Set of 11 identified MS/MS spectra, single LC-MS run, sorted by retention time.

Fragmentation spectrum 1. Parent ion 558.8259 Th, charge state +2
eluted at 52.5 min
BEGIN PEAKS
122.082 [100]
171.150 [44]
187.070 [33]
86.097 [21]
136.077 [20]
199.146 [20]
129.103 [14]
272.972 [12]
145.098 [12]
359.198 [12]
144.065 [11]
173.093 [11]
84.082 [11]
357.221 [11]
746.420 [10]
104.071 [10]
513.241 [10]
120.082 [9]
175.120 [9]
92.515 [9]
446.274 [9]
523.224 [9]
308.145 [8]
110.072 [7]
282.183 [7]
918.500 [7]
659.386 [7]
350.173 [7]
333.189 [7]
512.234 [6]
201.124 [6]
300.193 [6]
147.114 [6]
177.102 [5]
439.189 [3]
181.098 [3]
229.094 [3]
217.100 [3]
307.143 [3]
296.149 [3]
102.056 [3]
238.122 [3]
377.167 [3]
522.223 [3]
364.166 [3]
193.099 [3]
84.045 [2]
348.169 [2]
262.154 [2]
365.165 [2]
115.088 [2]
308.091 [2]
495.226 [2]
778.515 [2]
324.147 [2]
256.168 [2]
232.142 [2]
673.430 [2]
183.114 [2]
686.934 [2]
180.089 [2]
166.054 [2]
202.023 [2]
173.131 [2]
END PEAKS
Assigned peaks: 175.120 (y1 +R), 333.189 (y3 +GT), 446.274 (y4 +I), 659.386 (y7 +GGV), 746.420 (y8 +S), 918.500 (y10 +TA), 199.146 (b2 +VV), 300.193 (b3 +T), 282.183 (b3-H2O), 171.150 (a2), 86.097 (imm(L/I))
Interpretation: VVTASGGVIGTR
Estimated confidence: 0.99
Backbone bonds with an ion: 7 of 11 | From protein: BIGH3, putative (IscW_ISCW012691, B7QGG3) | Measured neutral mass: 1115.637 Da

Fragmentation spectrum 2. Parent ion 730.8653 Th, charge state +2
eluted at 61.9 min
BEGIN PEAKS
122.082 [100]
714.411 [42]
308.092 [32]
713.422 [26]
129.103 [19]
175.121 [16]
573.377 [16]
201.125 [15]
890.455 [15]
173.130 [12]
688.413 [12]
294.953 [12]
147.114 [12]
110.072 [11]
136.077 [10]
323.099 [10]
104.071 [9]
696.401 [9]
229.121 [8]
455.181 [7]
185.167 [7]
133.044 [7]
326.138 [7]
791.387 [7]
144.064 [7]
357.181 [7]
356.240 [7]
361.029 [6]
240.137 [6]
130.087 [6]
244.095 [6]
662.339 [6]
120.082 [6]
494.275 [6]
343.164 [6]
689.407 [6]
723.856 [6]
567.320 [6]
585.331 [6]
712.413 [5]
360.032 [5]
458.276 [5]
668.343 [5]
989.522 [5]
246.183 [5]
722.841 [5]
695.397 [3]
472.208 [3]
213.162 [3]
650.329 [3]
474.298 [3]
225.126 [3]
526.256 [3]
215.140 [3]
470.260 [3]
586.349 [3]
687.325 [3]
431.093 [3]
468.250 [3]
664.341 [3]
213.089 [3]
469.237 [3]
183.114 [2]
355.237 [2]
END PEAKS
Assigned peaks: 147.114 (y1 +K), 662.339 (y6), 791.387 (y7 +E), 890.455 (y8 +V), 989.522 (y9 +V), 229.121 (b2 +ID), 343.164 (b3 +N), 472.208 (b4 +E), 129.103 (y1-H2O), 130.087 (y1-NH3), 326.138 (b3-NH3), 455.181 (b4-NH3), 201.125 (a2)
Interpretation: IDNEVVESGELEK
Estimated confidence: 0.99
Backbone bonds with an ion: 7 of 12 | Measured neutral mass: 1459.716 Da

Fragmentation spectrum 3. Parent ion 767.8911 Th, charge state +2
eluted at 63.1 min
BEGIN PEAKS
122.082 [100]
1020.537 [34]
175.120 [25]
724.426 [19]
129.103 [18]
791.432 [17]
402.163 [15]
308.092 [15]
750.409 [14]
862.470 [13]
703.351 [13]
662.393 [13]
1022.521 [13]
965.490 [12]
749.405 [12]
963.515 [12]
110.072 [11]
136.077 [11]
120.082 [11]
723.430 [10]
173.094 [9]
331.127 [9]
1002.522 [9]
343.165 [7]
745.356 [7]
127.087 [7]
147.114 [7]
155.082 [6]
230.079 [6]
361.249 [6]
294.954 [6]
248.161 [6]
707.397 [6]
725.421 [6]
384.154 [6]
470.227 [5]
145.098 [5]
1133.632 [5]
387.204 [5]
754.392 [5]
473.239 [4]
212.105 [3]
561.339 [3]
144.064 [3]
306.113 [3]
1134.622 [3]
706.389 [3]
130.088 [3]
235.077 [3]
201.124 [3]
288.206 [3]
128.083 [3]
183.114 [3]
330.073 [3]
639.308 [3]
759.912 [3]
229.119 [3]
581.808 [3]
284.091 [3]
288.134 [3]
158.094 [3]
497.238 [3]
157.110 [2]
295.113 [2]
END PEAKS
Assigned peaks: 175.120 (y1 +R), 288.206 (y2 +L), 561.339 (y5 +TAT), 662.393 (y6 +T), 791.432 (y7 +E), 862.470 (y8 +A), 963.515 (y9 +T), 1020.537 (y10 +G), 1133.632 (y11 +L), 173.094 (b2 +AT), 402.163 (b4 +ND), 157.110 (y1-H2O), 158.094 (y1-NH3), 1002.522 (y10-H2O), 155.082 (b2-H2O), 384.154 (b4-H2O), 497.238 (b5-H2O), 145.098 (a2), 331.127 (internal TND), 343.165 (internal NDL)
Interpretation: ATNDLGTAETTATLR
Estimated confidence: 0.99
Backbone bonds with an ion: 10 of 14 | From protein: Kettin, putative (IscW_ISCW017764, B7PGA6) | Measured neutral mass: 1533.768 Da

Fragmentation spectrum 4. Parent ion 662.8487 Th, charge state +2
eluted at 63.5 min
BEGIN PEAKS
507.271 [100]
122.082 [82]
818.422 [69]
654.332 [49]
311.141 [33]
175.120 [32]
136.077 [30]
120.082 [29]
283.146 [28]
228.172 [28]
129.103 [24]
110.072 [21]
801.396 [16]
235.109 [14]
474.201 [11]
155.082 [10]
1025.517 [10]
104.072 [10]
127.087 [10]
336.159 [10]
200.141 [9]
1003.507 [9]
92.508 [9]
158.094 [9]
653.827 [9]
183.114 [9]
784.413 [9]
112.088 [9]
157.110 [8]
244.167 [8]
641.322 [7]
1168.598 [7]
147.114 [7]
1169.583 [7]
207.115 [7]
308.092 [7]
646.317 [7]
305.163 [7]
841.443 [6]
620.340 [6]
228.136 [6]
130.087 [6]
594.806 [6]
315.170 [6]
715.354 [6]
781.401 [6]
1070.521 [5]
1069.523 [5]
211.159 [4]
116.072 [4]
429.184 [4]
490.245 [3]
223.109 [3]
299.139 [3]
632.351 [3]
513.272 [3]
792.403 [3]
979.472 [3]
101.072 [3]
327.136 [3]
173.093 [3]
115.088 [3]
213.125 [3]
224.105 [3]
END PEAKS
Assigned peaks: 175.120 (y1 +R), 507.271 (y5), 792.403 (y8 +VAD), 1069.523 (y10 +NY), 1168.598 (y11 +V), 632.351 (b5), 818.422 (b7 +AD), 1003.507 (b10 +AGG), 157.110 (y1-H2O), 158.094 (y1-NH3), 305.163 (y2-NH3), 490.245 (y5-NH3), 801.396 (b7-NH3), 653.827 (prec-H2O++), 654.332 (prec-NH3++), 112.088 (imm(R-NH3)), 120.082 (imm(F)), 136.077 (imm(Y)), 1070.521 (y10 isotope)
Interpretation: RVNYVADAGGFR
Estimated confidence: 0.99
Backbone bonds with an ion: 7 of 11 | Measured neutral mass: 1323.683 Da

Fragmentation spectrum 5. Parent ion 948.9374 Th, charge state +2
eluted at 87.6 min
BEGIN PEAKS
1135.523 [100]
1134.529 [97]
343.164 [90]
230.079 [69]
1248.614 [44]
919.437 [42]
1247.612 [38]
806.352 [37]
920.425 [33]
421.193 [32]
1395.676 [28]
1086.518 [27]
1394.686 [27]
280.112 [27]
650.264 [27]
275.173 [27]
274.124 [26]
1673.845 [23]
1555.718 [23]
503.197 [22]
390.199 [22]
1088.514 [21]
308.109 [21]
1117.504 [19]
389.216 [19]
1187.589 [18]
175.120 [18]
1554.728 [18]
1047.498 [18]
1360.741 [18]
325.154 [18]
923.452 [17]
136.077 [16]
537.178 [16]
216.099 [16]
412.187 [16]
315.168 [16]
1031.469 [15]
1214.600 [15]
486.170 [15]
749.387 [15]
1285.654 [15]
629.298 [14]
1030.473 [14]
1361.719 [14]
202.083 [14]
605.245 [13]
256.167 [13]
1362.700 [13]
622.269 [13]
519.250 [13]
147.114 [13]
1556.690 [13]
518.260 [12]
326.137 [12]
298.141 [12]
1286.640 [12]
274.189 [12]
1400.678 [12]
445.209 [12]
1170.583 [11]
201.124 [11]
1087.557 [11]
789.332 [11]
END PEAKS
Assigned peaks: 147.114 (y1 +K), 275.173 (y3 +GA), 389.216 (y4 +N), 518.260 (y5 +E), 806.352 (y7 +C[Carbamidomethyl]Q), 919.437 (y8 +L), 1047.498 (y9 +Q), 1134.529 (y10 +S), 1247.612 (y11 +I), 1394.686 (y12 +F), 1554.728 (y13 +C[Carbamidomethyl]), 230.079 (b2 +ND), 343.164 (b3 +I), 503.197 (b4 +C[Carbamidomethyl]), 650.264 (b5 +F), 201.124 (y2-NH3), 629.298 (y6-NH3), 789.332 (y7-NH3), 1030.473 (y9-NH3), 1117.504 (y10-NH3), 325.154 (b3-H2O), 326.137 (b3-NH3), 486.170 (b4-NH3), 202.083 (a2), 315.168 (a3), 622.269 (a5), 216.099 (internal SQ), 274.124 (internal IC[Carbamidomethyl]), 280.112 (internal C[Carbamidomethyl]F-CO), 308.109 (internal C[Carbamidomethyl]F), 421.193 (internal IC[Carbamidomethyl]F), 1031.469 (y9-NH3 isotope), 1135.523 (y10 isotope), 1248.614 (y11 isotope)
Interpretation: NDIC[Carbamidomethyl]FISQLC[Carbamidomethyl]QENGAK
Estimated confidence: 0.99
Backbone bonds with an ion: 12 of 15 | From protein: Antimicrobial peptide microplusin (IscW_ISCW013355, B7QG07) | Measured neutral mass: 1895.860 Da

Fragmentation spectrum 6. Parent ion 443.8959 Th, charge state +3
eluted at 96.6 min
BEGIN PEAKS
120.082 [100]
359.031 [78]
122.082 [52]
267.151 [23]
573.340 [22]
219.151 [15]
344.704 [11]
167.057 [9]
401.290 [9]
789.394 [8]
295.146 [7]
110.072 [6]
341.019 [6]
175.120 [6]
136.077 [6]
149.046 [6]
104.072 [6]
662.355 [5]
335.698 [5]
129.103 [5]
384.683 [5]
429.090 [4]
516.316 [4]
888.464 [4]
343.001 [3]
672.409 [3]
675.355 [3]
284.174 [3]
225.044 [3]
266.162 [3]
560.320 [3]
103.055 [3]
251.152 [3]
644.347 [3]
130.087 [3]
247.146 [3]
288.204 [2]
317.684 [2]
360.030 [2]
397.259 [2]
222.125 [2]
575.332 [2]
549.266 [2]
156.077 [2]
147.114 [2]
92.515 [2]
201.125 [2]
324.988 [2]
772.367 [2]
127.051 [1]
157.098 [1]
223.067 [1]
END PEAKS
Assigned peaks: 147.114 (y1 +K), 284.174 (y2 +H), 397.259 (y3 +L), 560.320 (y4 +Y), 675.355 (y5 +D), 789.394 (y6 +N), 888.464 (y7 +V), 295.146 (b2 +FF), 129.103 (y1-H2O), 130.087 (y1-NH3), 266.162 (y2-H2O), 772.367 (y6-NH3), 267.151 (a2), 110.072 (imm(H)), 120.082 (imm(F)), 136.077 (imm(Y))
Interpretation: FFFVNDYLHK
Estimated confidence: 0.99
Backbone bonds with an ion: 8 of 9 | From protein: Chitin-binding type-2 domain-containing protein (IscW_ISCW009481, B7Q1A5) | Measured neutral mass: 1328.666 Da

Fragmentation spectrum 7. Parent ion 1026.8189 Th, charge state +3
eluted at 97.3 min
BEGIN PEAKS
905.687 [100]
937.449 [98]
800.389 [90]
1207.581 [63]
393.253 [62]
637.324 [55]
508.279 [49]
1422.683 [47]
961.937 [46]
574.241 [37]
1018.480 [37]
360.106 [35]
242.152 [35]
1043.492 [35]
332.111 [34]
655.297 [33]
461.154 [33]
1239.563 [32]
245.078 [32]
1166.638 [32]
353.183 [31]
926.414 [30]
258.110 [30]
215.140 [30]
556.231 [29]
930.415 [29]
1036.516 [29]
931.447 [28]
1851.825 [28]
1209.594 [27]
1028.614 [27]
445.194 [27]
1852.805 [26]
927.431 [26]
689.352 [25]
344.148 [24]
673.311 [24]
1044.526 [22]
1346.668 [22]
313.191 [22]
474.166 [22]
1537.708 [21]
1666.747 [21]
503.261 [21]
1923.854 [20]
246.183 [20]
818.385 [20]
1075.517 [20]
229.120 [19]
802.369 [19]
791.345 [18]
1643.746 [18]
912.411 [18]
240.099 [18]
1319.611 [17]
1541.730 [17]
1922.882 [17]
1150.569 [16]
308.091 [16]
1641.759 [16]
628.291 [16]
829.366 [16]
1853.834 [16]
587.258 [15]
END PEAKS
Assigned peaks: 246.183 (y2 +VK), 393.253 (y3 +F), 508.279 (y4 +D), 637.324 (y5 +E), 800.389 (y6 +Y), 937.449 (y7 +H), 1036.516 (y8 +V), 1150.569 (y9 +N), 1207.581 (y10 +G), 1422.683 (y12 +SQ), 1537.708 (y13 +D), 1666.747 (y14 +E), 1851.825 (y16 +GQ), 926.414 (y16++), 1922.882 (y17 +A), 961.937 (y17++), 1018.480 (y18++ +L), 215.140 (b2 +LT), 445.194 (b4 +DD), 574.241 (b5 +E), 673.311 (b6 +V), 930.415 (b8 +EQ), 1043.492 (b9 +L), 1541.730 (b14), 556.231 (b5-H2O), 655.297 (b6-H2O), 912.411 (b8-H2O), 1209.594 (b11-H2O), 1853.834 (b17-H2O), 229.120 (internal EV), 240.099 (internal EQ-H2O), 242.152 (internal QL), 245.078 (internal DE), 258.110 (internal EQ), 332.111 (internal TDD), 344.148 (internal DEV), 360.106 (internal DDE), 461.154 (internal TDDE)
Interpretation: LTDDEVEQLLAGQEDSQGNVHYEDFVK
Estimated confidence: 0.99
Backbone bonds with an ion: 20 of 26 | From protein: Nonmuscle myosin essential light chain (8024768, B7P558) | Measured neutral mass: 3077.435 Da

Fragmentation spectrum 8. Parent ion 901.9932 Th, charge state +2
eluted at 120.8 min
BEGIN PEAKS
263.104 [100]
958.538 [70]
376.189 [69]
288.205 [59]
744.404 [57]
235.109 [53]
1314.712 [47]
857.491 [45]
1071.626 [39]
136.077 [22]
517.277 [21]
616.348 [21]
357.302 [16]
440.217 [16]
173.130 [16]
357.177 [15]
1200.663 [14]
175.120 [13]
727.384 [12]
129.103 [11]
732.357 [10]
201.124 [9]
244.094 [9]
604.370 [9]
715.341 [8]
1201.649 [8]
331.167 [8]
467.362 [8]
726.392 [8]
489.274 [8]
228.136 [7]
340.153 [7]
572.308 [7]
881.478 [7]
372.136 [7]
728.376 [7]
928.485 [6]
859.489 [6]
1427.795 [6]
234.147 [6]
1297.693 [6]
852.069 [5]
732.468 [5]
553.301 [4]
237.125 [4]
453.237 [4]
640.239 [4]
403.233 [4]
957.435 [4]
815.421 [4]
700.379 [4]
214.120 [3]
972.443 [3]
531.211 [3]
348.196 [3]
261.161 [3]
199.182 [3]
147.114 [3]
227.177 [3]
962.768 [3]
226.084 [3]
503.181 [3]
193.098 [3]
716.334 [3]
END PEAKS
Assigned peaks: 175.120 (y1 +R), 288.205 (y2 +L), 403.233 (y3 +D), 517.277 (y4 +N), 616.348 (y5 +V), 744.404 (y6 +Q), 857.491 (y7 +I), 958.538 (y8 +T), 1071.626 (y9 +L), 1200.663 (y10 +E), 1314.712 (y11 +N), 1427.795 (y12 +I), 263.104 (b2 +DF), 376.189 (b3 +L), 489.274 (b4 +I), 732.357 (b6 +NE), 726.392 (y6-H2O), 727.384 (y6-NH3), 1297.693 (y11-NH3), 715.341 (b6-NH3), 928.485 (b8-H2O), 235.109 (a2), 348.196 (a3), 199.182 (internal LI-CO), 214.120 (internal VN), 226.084 (internal NE-H2O), 227.177 (internal LI), 228.136 (internal IN), 244.094 (internal NE), 261.161 (internal FL), 357.177 (internal INE)
Interpretation: DFLINELTIQVNDLR
Estimated confidence: 0.99
Backbone bonds with an ion: 13 of 14 | From protein: Troponin I (IscW_ISCW023443, B7QKT0) | Measured neutral mass: 1801.972 Da

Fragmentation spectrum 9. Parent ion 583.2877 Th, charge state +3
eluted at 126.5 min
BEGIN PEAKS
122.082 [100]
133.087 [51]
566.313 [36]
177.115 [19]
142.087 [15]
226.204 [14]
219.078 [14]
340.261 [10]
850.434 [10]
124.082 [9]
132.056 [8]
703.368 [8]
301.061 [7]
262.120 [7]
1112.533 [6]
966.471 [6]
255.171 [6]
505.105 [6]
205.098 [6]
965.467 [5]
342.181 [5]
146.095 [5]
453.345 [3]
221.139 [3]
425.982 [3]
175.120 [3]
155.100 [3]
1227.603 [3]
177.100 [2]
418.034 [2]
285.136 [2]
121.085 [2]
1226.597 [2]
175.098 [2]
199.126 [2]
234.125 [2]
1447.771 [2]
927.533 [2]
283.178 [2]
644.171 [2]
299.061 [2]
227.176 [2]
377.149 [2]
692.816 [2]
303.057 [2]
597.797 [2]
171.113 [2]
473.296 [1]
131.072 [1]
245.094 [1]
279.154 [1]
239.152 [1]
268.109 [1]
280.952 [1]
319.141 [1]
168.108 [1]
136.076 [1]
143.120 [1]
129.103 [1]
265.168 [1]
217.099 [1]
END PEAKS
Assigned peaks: 175.120 (y1 +R), 566.313 (y4 +PFF), 703.368 (y5 +H), 850.434 (y6 +F), 965.467 (y7 +D), 1112.533 (y8 +F), 171.113 (b2 +LG), 143.120 (a2), 966.471 (y7 isotope)
Interpretation: LGFGFNFDFHPFFR
Estimated confidence: 0.99
Backbone bonds with an ion: 7 of 13 | From protein: Fasciclin, putative (8025692, B7P7C0) | Measured neutral mass: 1746.841 Da

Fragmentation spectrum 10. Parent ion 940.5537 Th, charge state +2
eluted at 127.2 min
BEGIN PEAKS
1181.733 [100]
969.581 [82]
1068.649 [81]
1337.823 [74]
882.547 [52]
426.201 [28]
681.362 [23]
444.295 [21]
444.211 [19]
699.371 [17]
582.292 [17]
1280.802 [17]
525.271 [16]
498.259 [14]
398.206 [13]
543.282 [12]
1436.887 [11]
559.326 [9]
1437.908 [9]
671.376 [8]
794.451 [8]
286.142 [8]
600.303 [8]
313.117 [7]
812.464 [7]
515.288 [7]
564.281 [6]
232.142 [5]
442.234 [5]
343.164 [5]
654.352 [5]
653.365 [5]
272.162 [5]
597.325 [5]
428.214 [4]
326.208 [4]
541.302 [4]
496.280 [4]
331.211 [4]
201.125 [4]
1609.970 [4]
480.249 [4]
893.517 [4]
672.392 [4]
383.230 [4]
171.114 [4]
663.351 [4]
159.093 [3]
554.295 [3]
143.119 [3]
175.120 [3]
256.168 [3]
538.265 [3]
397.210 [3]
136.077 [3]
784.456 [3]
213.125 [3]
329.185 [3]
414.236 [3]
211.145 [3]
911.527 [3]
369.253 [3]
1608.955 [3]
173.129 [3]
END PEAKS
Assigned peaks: 175.120 (y1 +R), 232.142 (y2 +G), 331.211 (y3 +V), 444.295 (y4 +I), 559.326 (y5 +D), 882.547 (y8 +PLI), 969.581 (y9 +S), 1068.649 (y10 +V), 1181.733 (y11 +I), 1280.802 (y12 +V), 1337.823 (y13 +G), 1436.887 (y14 +V), 1608.955 (y16 +GD), 272.162 (b3 +TGL), 329.185 (b4 +G), 444.211 (b5 +D), 543.282 (b6 +V), 600.303 (b7 +G), 699.371 (b8 +V), 812.464 (b9 +I), 911.527 (b10 +V), 426.201 (b5-H2O), 525.271 (b6-H2O), 582.292 (b7-H2O), 681.362 (b8-H2O), 794.451 (b9-H2O), 893.517 (b10-H2O), 515.288 (a6), 671.376 (a8), 143.119 (internal GL-CO), 171.114 (internal GL), 211.145 (internal PL), 256.168 (internal VGV), 286.142 (internal LGD), 343.164 (internal GLGD), 369.253 (internal VGVI), 1609.970 (y16 isotope)
Interpretation: TGLGDVGVIVSPLIDIVGR
Estimated confidence: 0.99
Backbone bonds with an ion: 14 of 18 | From protein: Uncharacterized protein (8041365, B7QHK4) | Measured neutral mass: 1879.093 Da

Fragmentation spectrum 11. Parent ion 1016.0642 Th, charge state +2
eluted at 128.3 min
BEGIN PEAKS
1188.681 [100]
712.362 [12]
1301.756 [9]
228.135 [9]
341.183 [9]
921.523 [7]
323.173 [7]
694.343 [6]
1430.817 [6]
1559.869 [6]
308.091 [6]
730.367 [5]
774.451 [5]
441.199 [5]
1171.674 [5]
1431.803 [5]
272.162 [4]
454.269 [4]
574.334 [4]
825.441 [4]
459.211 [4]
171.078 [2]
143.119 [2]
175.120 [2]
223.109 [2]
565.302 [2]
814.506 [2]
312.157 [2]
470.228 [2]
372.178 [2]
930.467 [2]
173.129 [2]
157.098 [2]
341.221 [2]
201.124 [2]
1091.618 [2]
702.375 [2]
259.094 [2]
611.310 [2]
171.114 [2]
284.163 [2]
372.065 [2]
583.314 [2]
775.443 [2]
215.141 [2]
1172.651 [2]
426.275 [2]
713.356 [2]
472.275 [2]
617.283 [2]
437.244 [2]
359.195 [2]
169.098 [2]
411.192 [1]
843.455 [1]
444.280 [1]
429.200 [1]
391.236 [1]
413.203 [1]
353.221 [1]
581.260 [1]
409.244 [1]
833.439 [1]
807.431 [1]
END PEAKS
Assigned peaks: 175.120 (y1 +R), 574.334 (y5), 774.451 (y7 +SL), 921.523 (y8 +F), 1091.618 (y10 +GL), 1188.681 (y11 +P), 1301.756 (y12 +I), 1430.817 (y13 +E), 1559.869 (y14 +E), 171.114 (b2 +GI), 272.162 (b3 +T), 359.195 (b4 +S), 472.275 (b5 +I), 730.367 (b7 +EE), 843.455 (b8 +I), 341.183 (b4-H2O), 454.269 (b5-H2O), 583.314 (b6-H2O), 712.362 (b7-H2O), 825.441 (b8-H2O), 143.119 (a2), 702.375 (a7), 173.129 (internal SI-CO), 201.124 (internal SI), 215.141 (internal IT), 228.135 (internal NL), 259.094 (internal EE), 372.178 (internal IEE), 459.211 (internal SIEE)
Interpretation: GITSIEEIPGLFSLANLTR
Estimated confidence: 0.99
Backbone bonds with an ion: 12 of 18 | From protein: Ras suppressor protein 1 (8023994, B7P3B9) | Measured neutral mass: 2030.114 Da

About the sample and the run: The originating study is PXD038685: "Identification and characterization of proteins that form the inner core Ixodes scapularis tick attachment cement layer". Species listed for the study: Ixodes scapularis and Oryctolagus cuniculus. Recorded for this sample: extract: urea protein extract, trypsin digest. Cleavage enzyme: trypsin. Source instrument: Q Exactive HF.